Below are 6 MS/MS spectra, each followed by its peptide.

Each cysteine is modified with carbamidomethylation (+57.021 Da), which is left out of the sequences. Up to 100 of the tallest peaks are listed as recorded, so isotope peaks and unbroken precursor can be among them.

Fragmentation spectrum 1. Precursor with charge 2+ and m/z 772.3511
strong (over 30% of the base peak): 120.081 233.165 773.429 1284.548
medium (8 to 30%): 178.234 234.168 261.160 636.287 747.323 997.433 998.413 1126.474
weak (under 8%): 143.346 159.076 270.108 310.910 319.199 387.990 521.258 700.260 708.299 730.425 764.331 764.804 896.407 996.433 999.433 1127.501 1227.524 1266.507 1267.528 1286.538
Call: FIGTETMQDSDTAK
Probability correct: 0.90
Elemental formula: C64H102N16O26S; Theoretical neutral mass: 1542.6872 Da; Precursor error: +0.3 ppm; Explained intensity: 38%; Bonds covered: 5 of 13
Peak identities: 120.081 immonium F, 159.076 int GT, 233.165 a2+, 234.168 a2+ isotope, 261.160 b2+, 319.199 y3+, 521.258 y5+, 636.287 y6+, 747.323 y7-NH3+, 996.433 y9+, 1266.507 y12-NH3+

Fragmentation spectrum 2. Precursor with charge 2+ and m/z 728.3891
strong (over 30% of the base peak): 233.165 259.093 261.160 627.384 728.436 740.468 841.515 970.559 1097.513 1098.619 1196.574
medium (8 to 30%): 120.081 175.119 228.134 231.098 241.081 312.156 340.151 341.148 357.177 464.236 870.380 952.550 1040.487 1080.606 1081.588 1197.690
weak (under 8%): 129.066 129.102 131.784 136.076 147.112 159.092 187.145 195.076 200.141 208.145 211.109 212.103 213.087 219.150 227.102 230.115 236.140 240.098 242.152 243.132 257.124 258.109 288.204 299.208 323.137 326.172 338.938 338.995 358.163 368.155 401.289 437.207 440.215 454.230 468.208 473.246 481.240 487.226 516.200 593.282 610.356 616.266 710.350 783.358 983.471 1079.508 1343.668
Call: EEVQETLPEILR
Probability correct: 0.99
Elemental formula: C63H106N16O23; Theoretical neutral mass: 1454.7617 Da; Precursor error: +1.4 ppm; Explained intensity: 56%; Bonds covered: 9 of 11
Peak identities: 175.119 y1+, 200.141 int VQ-CO, 227.102 int PE, 228.134 int VQ, 230.115 int QE-CO, 231.098 a2+, 240.098 int QE-H2O, 241.081 b2-H2O+, 258.109 int QE, 259.093 b2+, 288.204 y2+, 340.151 b3-H2O+, 357.177 int EVQ, 358.163 b3+, 401.289 y3+, 468.208 b4-H2O+, 610.356 y5-NH3+, 627.384 y5+, 740.468 y6+, 841.515 y7+, 952.550 y8-H2O+, 970.559 y8+, 1080.606 y9-H2O+, 1081.588 y9-NH3+, 1098.619 y9+, 1197.690 y10+

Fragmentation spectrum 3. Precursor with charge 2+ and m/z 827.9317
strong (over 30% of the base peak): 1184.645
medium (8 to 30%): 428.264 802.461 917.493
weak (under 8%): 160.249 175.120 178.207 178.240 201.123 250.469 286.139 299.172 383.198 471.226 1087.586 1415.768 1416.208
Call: GDIGQPGLDGFGIPGVR
Probability correct: 0.90
Elemental formula: C73H115N21O23; Theoretical neutral mass: 1653.8475 Da; Precursor error: +0.8 ppm; Explained intensity: 84%; Bonds covered: 7 of 16
Peak identities: 175.120 y1+, 286.139 b3+, 299.172 int IGQ, 428.264 y4+, 471.226 b5+, 802.461 y8+, 917.493 y9+, 1087.586 y11+, 1184.645 y12+

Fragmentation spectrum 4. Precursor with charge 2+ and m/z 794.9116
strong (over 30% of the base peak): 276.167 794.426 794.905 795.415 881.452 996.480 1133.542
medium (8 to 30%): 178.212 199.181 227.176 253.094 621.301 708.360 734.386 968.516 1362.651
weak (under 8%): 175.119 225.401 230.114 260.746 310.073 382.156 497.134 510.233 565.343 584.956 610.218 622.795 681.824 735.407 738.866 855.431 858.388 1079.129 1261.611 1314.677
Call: LLTQHDFIMVDTR
Probability correct: 0.99
Elemental formula: C70H113N19O21S; Theoretical neutral mass: 1587.8079 Da; Precursor error: +0.5 ppm; Explained intensity: 77%; Bonds covered: 9 of 12
Peak identities: 175.119 y1+, 199.181 a2+, 227.176 b2+, 230.114 int TQ, 253.094 int HD, 276.167 y2+, 621.301 y5+, 622.795 y10-NH3++, 681.824 y11++, 708.360 b6+, 734.386 y6+, 794.905 parent++, 855.431 b7+, 881.452 y7+, 968.516 b8+, 996.480 y8+, 1133.542 y9+, 1261.611 y10+, 1362.651 y11+

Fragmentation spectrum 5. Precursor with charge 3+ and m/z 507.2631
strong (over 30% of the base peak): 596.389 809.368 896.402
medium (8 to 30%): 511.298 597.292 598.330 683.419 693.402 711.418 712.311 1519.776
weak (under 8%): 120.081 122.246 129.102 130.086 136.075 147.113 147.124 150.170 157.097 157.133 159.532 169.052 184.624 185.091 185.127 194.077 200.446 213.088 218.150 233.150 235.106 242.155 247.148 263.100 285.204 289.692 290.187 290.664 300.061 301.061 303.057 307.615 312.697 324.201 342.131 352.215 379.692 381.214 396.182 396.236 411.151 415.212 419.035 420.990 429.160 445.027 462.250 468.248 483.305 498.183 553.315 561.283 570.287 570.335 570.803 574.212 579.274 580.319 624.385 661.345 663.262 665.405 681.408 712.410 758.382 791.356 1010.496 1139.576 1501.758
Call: RKPEISPDESYAK
Probability correct: 0.99
Elemental formula: C66H106N18O23; Theoretical neutral mass: 1518.7678 Da; Precursor error: -0.2 ppm; Explained intensity: 77%; Bonds covered: 10 of 12
Peak identities: 129.102 y1-H2O+, 130.086 y1-NH3+, 136.075 immonium Y, 147.113 y1+, 157.097 int SP-CO, 185.091 int SP, 213.088 int PD, 218.150 y2+, 235.106 int YA, 247.148 b4-H2O++, 285.204 b2+, 312.697 b5++, 342.131 int PDE, 381.214 y3+, 396.182 y7-H2O++, 429.160 int SPDE, 462.250 b8++, 468.248 y4+, 483.305 a4+, 511.298 b4+, 561.283 b10-H2O++, 570.287 b10++, 579.274 y5-H2O+, 596.389 a5+, 597.292 y5+, 624.385 b5+, 663.262 int PDESYA, 683.419 a6+, 693.402 b6-H2O+, 711.418 b6+, 712.311 y6+, 791.356 y7-H2O+, 809.368 y7+, 896.402 y8+, 1139.576 b10+, 1519.776 parent+

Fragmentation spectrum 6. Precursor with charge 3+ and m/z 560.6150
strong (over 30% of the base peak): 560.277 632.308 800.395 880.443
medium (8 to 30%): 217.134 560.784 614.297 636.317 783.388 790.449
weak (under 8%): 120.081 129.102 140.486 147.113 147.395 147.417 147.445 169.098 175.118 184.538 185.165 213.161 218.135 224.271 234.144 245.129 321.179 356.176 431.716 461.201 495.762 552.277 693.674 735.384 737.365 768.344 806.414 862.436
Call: KPSMSTPAPFTDVSSK
Probability correct: 0.90
Elemental formula: C73H118N18O25S; Theoretical neutral mass: 1678.8236 Da; Precursor error: -0.3 ppm; Explained intensity: 75%; Bonds covered: 7 of 15
Peak identities: 120.081 immonium F, 129.102 y1-H2O+, 147.113 y1+, 169.098 int PA, 217.134 int PF-CO, 218.135 int PF-CO isotope, 234.144 y2+, 245.129 int PF, 321.179 y3+, 356.176 b7-H2O++, 431.716 y8-H2O++, 461.201 int PFTD, 614.297 b6-H2O+, 632.308 b6+, 636.317 y6+, 783.388 y7+, 800.395 b8+, 862.436 y8-H2O+, 880.443 y8+

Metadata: The study's record names Spodoptera frugiperda and Trichoplusia ni. The proteins were cleaved with trypsin. Processing: isotope clusters collapsed and converted to charge 1; other peaks left as measured.